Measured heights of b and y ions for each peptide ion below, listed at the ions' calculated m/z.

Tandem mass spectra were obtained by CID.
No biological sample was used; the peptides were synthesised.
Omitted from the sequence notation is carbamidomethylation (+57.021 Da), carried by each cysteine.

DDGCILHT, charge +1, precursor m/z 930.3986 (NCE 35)
288.083 / 1 <b3>; 370.208 / 8 <y3>; 448.113 / 3 <b4>; 483.293 / 3 <y4>; 561.197 / 7 <b5>; 643.323 / 2 <y5>;
674.281 / 11 <b6>; 700.345 / 49 <y6>; 811.340 / 100 <b7>; 815.372 / 25 <y7>

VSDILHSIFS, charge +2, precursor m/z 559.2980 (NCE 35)
187.108 / 3 <b2>; 253.118 / 58 <y2>; 302.135 / 5 <b3>; 333.184 / 1 <b6^2+>; 352.192 / 1 <y6^2+>; 366.202 / 1 <y3>;
408.734 / 1 <y7^2+>; 415.219 / 4 <b4>; 433.243 / 9 <b8^2+>; 453.234 / 3 <y4>; 466.248 / 1 <y8^2+>; 506.777 / 69 <b9^2+>;
509.764 / 3 <y9^2+>; 528.303 / 8 <b5>; 590.293 / 8 <y5>; 665.362 / 12 <b6>; 703.377 / 12 <y6>; 752.394 / 3 <b7>;
816.461 / 4 <y7>; 865.478 / 100 <b8>; 931.488 / 15 <y8>; 1012.546 / 23 <b9>; 1018.520 / 4 <y9>

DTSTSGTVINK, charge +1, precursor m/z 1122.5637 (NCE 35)
374.240 / 22 <y3>; 405.162 / 1 <b4>; 473.308 / 20 <y4>; 492.194 / 2 <b5>; 549.215 / 3 <b6>; 574.356 / 10 <y5>;
631.377 / 25 <y6>; 650.263 / 13 <b7>; 718.409 / 31 <y7>; 749.331 / 24 <b8>; 819.457 / 18 <y8>; 862.415 / 19 <b9>;
906.489 / 25 <y9>; 976.458 / 6 <b10>; 1007.537 / 100 <y10>

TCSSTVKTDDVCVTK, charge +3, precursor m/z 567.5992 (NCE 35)
174.118 / 1 <y3^2+>; 248.160 / 1 <y2>; 254.133 / 1 <y4^2+>; 262.086 / 7 <b2>; 303.668 / 1 <y5^2+>; 347.229 / 1 <y3>;
349.118 / 1 <b3>; 361.181 / 1 <y6^2+>; 433.208 / 1 <b8^2+>; 436.150 / 1 <b4>; 469.218 / 13 <y8^2+>; 490.721 / 2 <b9^2+>;
507.260 / 2 <y4>; 533.266 / 3 <y9^2+>; 537.197 / 1 <b5>; 548.235 / 3 <b10^2+>; 582.800 / 1 <y10^2+>; 606.328 / 3 <y5>;
633.324 / 3 <y11^2+>; 636.266 / 1 <b6>; 676.840 / 11 <y12^2+>; 677.784 / 1 <b12^2+>; 720.356 / 100 <y13^2+>; 721.355 / 16 <y6>;
727.319 / 1 <b13^2+>; 764.361 / 1 <b7>; 777.842 / 3 <b14^2+>; 800.371 / 8 <y14^2+>; 836.382 / 2 <y7>; 865.408 / 1 <b8>;
937.430 / 4 <y8>; 980.435 / 1 <b9>; 1065.525 / 1 <y9>; 1095.462 / 1 <b10>; 1164.593 / 1 <y10>; 1194.531 / 1 <b11>;
1265.641 / 1 <y11>